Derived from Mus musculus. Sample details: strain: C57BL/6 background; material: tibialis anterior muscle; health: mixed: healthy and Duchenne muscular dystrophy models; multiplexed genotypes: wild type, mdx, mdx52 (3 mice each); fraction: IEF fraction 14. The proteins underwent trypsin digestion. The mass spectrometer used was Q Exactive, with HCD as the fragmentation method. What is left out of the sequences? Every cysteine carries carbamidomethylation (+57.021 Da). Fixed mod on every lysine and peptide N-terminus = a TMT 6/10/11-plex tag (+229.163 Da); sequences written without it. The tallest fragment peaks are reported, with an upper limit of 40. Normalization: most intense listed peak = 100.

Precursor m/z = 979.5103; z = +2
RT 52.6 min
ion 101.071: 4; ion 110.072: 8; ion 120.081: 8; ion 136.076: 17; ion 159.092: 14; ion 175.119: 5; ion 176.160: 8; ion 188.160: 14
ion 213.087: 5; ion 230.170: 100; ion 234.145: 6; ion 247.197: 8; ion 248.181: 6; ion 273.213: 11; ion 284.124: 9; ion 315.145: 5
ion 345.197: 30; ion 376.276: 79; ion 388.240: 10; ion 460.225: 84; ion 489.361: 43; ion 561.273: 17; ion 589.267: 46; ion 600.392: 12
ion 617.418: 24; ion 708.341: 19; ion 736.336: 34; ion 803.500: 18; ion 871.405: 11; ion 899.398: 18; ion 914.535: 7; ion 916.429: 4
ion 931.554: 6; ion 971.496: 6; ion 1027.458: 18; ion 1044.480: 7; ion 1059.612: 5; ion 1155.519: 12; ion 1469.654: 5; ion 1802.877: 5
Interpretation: DDEFYQQWQLK
Chance of being right: 99%
Modifications: only the fixed ones | Chemical formula: C85[13C]8H134N18[15N]2O26 | Monoisotopic mass: 1956.9987 Da | Error: +3.7 ppm | Explained intensity: 85% | Cleavages seen: 10 of 10 | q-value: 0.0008 | From protein: Alpha-ketoglutarate-dependent dioxygenase FTO (Fto, Q8BGW1) | Protein's organism: Mus musculus | Observed mass: 1957.006 Da | Stretches of unproven order: none
Annotated peaks: 376.276 y1 | 489.361 y2 | 617.418 y3 | 803.500 y4 | 931.554 y5 | 1059.612 y6 | 345.197 b1 | 460.225 b2 | 589.267 b3 | 736.336 b4 | 899.398 b5 | 1027.458 b6 | 1155.519 b7 | 1469.654 b9 | 600.392 y3-NH3 | 914.535 y5-NH3 | 561.273 a3 | 708.341 a4 | 871.405 a5 | 315.145 internal QW | 101.071 immonium Q | 120.081 immonium F | 136.076 immonium Y | 159.092 immonium W | 230.170 tag ion